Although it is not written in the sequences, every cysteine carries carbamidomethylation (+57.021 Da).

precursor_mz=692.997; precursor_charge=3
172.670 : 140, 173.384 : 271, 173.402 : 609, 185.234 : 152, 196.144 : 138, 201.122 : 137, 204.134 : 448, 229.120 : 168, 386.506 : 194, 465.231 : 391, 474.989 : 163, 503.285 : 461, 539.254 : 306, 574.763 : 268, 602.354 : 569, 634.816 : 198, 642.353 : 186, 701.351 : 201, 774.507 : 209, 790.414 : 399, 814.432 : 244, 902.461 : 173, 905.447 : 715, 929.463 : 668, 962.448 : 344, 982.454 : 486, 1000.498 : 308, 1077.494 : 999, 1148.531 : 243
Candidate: IDGKEVTADAN(+0.98)GN(+0.98)GMVDAIGK [fairly confident]
Modified residues: deamidation on N11 and deamidation on N13; Elemental formula: C85H141N23O35S; Calculated mass: 2075.9681 Da; Protein match: 2-isopropylmalate synthase (leuA1, A0A0D8FWY0); Protein positions: 413-433; Neutral mass: 2075.969 Da
Fragment ions:
- y2+ +GK, 204.134
- y5+ +DAI, 503.285
- y6+ +V, 602.354
- y8+ +GM, 790.414
- y9+ +N(+0.98), 905.447
- y10+ +G, 962.448
- y11+ +N(+0.98), 1077.494
- y11++, 539.254
- y12+ +A, 1148.531
- y12++, 574.763
- y20++, 982.454
- b2+ +ID, 229.120
- b6+, 642.353
- b8+ +TA, 814.432
- b9+ +D, 929.463
- b9++, 465.231
- b10+ +A, 1000.498
- a2+, 201.122

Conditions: Taxon: Ferrimicrobium acidiphilum DSM 19497. Sample details: run type: fraction series; strain: DSM 19497; material: cells; fraction: basic reverse phase fraction 04. The digest was prepared with trypsin. The fragmentation method was HCD, and the measurements were made on Orbitrap Fusion.